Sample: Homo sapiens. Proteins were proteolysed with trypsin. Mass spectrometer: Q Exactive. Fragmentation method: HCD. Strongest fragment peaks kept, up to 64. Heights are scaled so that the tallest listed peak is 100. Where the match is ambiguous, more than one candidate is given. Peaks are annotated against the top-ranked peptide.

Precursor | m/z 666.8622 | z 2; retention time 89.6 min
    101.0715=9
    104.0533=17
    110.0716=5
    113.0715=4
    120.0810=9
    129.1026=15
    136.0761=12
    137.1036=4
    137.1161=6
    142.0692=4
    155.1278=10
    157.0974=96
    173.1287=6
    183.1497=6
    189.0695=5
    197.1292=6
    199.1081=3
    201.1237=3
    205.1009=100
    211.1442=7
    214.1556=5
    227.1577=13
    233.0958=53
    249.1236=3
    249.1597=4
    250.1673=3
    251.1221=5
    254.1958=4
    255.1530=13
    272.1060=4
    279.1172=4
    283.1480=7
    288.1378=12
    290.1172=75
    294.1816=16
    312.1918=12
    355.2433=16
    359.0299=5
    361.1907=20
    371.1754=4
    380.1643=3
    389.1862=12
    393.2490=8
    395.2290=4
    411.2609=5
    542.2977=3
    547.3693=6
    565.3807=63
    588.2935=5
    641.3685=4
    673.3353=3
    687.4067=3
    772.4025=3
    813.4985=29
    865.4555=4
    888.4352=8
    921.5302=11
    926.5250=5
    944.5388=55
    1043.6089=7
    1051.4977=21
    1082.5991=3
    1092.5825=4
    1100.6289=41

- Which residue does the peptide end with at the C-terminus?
  Lysine, i.e. K.

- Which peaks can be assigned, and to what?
  155.1278	y1
254.1958	y2
355.2433	y3
565.3807	y5
813.4985	y7
944.5388	y8
1043.6089	y9
1100.6289	y10
233.0958	b2
290.1172	b3
389.1862	b4
137.1161	y1-18
547.3693	y5-18
926.5250	y8-18
272.1060	b3-18
371.1754	b4-18
205.1009	a2
361.1907	a4
129.1026	internal-GV-28
157.0974	internal-GV
173.1287	internal-TV-28
183.1497	internal-PL-28
189.0695	internal-MG
199.1081	internal-TP
201.1237	internal-TV
211.1442	internal-PL
249.1236	internal-FT
251.1221	internal-MF-28
279.1172	internal-MF
288.1378	internal-MGV
294.1816	internal-TPL-18
312.1918	internal-TPL
380.1643	internal-MFT
411.2609	internal-PLTV
104.0533	imm(M)
120.0810	imm(F)

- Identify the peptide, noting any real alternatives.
  TMGVMFTPLTVK[Label:13C(6)15N(2)]
Reliability: very high

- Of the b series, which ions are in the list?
  b2, b3 and b4.